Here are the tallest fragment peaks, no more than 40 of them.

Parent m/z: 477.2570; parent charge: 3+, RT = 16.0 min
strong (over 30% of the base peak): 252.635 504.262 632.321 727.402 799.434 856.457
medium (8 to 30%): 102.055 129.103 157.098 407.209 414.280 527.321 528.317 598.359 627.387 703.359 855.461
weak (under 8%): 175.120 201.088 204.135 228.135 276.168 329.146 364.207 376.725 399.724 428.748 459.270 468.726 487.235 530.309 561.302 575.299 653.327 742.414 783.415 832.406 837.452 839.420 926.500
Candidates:
  KGEVLAEAGAPMTR (0.99)
Modifications: none; Formula: C60H104N18O20S; Explained intensity: 57%; Backbone bonds with an ion: 9 of 13; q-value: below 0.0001; Protein match: DNA-directed RNA polymerase subunit beta (rpoB, Q727C7); Residues: 992-1005
Assigned peaks:
immonium E	102.055
y1	175.120
int(AE)	201.088
y4 2+	252.635
y2	276.168
int(AEAG)	329.146
b7 2+	364.207
b8 2+	399.724
y3	407.209
y4-NH3	487.235
y4	504.262
b5	527.321
y5	575.299
b6	598.359
y6	632.321
y7	703.359
b7	727.402
y8	832.406
b9-H2O	837.452
b9	855.461
b10	926.500

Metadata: Organisms in this study: Nitratidesulfovibrio vulgaris str. Hildenborough and Methanococcus maripaludis S2. Sample conditions: material: whole cells; medium: CCMA medium, anaerobic, 37 °C; time: stationary phase. Proteolysis: trypsin. Instrument: Orbitrap Exploris 480; fragmentation: HCD.